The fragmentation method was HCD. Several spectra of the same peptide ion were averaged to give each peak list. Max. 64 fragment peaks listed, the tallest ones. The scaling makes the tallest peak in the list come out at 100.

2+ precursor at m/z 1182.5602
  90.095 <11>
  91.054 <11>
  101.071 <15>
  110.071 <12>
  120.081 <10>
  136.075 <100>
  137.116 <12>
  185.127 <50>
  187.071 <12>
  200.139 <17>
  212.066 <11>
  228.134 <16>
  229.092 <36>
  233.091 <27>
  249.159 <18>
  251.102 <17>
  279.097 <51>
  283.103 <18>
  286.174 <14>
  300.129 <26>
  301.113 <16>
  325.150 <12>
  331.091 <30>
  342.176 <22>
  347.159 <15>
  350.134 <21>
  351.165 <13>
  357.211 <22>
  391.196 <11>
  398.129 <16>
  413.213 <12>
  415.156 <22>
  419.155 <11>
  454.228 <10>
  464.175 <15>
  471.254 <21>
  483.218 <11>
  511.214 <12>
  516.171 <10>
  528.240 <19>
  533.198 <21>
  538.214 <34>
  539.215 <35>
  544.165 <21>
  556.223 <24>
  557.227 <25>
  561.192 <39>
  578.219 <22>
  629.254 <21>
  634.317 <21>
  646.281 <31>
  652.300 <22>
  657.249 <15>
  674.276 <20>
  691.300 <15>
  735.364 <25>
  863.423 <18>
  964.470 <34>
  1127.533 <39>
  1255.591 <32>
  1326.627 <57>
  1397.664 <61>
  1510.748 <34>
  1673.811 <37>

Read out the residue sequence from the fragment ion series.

Precursor: m/z 1182.5602; charge: 2+; neutral mass: 2363.106 Da.

Series: y; read from: C-terminus; start: water plus a proton (19.018):
y1 185.127: +166.109 = R(+10.01)
y2 286.174: +101.047 = T
y3 357.211: +71.037 = A
y4 471.254: +114.043 = N
y5 634.317: +163.063 = Y
y6 735.364: +101.047 = T
y7 863.423: +128.059 = Q
y8 964.470: +101.047 = T
y9 1127.533: +163.063 = Y
y10 1255.591: +128.058 = Q
y11 1326.627: +71.036 = A
y12 1397.664: +71.037 = A
y13 1510.748: +113.084 = L/I
y14 1673.811: +163.063 = Y
Last y ion to MH+: 690.30 = a gap that this step does not resolve

Reading from the N-terminal end, the b series starts at a proton (1.007):
b2 279.097: +278.090 = a gap consistent with D + Y, or F + M, or M + M(+15.99)
b3 350.134: +71.037 = A
b4 464.175: +114.041 = N
b5 578.219: +114.044 = N
b6 691.300: +113.081 = L/I

What the steps support is [278.090]ANNLYLAAQYTQTYNATR(+10); they leave the rest open. L is written for L/I.

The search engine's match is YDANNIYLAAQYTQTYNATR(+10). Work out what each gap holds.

Gap 278.090 -> YD (278.090)
Its calculated mass is 2363.106 Da, and the precursor gives 2363.106.

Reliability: high, 99%
Matched peaks: [(185.127, "y1"), (286.174, "y2"), (357.211, "y3"), (471.254, "y4"), (634.317, "y5"), (735.364, "y6"), (863.423, "y7"), (964.470, "y8"), (1127.533, "y9"), (1255.591, "y10"), (1326.627, "y11"), (1397.664, "y12"), (1510.748, "y13"), (1673.811, "y14"), (279.097, "b2"), (350.134, "b3"), (464.175, "b4"), (578.219, "b5"), (691.300, "b6"), (454.228, "y4-NH3"), (561.192, "b5-NH3"), (674.276, "b6-NH3"), (251.102, "a2"), (187.071, "DA internal"), (200.139, "NI-CO internal"), (228.134, "NI internal"), (229.092, "NN internal"), (300.129, "ANN internal"), (301.113, "DAN internal"), (342.176, "NNI internal"), (391.196, "NIY internal"), (413.213, "ANNI internal"), (415.156, "DANN internal"), (101.071, "immonium Q"), (136.075, "immonium Y")]